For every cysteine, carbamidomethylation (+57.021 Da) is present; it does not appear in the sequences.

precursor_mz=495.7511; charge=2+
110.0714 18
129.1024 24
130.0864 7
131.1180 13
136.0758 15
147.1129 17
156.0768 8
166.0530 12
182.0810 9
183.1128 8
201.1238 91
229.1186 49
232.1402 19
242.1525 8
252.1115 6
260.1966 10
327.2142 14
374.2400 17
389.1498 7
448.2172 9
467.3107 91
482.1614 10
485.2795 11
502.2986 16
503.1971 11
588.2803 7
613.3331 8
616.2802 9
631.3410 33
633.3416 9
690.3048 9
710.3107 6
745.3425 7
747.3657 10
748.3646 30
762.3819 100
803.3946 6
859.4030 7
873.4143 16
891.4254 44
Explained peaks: 147.11: y1, 260.20: y2, 374.24: y3, 502.30: y4, 631.34: y5, 762.38: y6, 891.43: y7, 229.12: b2, 129.10: y1-H2O, 130.09: y1-NH3, 613.33: y5-H2O, 873.41: y7-H2O, 201.12: a2, 389.15: int. MEQ
Likeliest peptide: VEMEQNLK
Confidence in the match: secure, 99%
Mods: none
Formula: C41H71N11O15S
Calculated monoisotopic mass: 989.4852 Da
Mass error: +2.5 ppm
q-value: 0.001
Measured neutral mass: 989.488 Da
Stretches of unproven order: none

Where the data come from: Source species: Danio rerio. Recorded for this sample: material: gut; genotype: wild type. Protein digestion was performed with trypsin. Instrument: Orbitrap Exploris 480, HCD.